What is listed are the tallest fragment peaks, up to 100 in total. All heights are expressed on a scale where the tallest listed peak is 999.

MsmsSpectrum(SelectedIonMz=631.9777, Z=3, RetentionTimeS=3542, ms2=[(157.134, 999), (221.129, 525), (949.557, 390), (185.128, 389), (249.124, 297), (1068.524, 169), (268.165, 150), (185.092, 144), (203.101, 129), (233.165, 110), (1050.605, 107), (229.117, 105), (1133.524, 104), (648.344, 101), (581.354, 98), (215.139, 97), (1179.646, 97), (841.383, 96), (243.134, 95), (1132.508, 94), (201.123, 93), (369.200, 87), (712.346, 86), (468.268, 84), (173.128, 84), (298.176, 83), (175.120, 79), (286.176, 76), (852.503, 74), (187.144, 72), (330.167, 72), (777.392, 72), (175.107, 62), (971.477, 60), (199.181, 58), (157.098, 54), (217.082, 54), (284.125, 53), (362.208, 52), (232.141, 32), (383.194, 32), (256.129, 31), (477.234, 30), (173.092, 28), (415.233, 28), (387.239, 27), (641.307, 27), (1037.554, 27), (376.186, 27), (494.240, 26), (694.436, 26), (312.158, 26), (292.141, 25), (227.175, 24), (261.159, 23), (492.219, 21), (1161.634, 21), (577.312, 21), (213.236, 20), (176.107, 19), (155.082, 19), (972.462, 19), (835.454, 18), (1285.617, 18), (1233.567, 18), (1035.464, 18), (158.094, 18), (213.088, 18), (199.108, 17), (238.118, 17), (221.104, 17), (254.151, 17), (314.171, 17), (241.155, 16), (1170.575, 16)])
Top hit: AITFIDTPGHEAFTAM(ox)R
Assignment confidence: 0.99
Molecular formula: C84H128N22O26S
Mass error: +1.2 ppm
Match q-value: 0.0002
Observed mass: 1892.911 Da
Order taken from the database: A1-I2, F4-D6, T7-P8, G9-H10, T14-M16
Interpreted peaks:
  157.134 a2
  158.094 y1-NH3
  175.120 y1
  185.128 b2
  238.118 int. TPG-H2O
  256.129 int. TPG
  268.165 b3-H2O
  286.176 b3
  292.141 int. PGH
  330.167 int. IDT
  362.208 int. ITF
  376.186 int. FID
  415.233 b4-H2O
  477.234 int. TFID
  492.219 int. PGHEA
  494.240 y4
  577.312 y5-CH4SO
  641.307 y5
  648.344 y6-CH4SO
  712.346 y6
  777.392 y7-CH4SO
  841.383 y7
  1035.464 y9
  1068.524 y10-CH4SO
  1233.567 y11
Apparently also in the isolation window: TTIEATVETPGTILVHGR [z=3] - b2 203.101, y2 232.141, y3 369.200, y4 468.268, y5 581.354, y6 694.436, y8 852.503, y9 949.557, y10 1050.605, y11 1179.646

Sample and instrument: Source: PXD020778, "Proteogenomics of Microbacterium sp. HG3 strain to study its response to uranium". Taxon: Microbacterium sp. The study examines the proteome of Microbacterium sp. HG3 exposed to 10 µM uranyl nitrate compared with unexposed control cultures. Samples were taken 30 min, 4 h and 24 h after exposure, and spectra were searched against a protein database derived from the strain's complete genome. Sample details: strain: HG3. Enzyme used for proteolysis: trypsin. These spectra were measured on Q Exactive HF.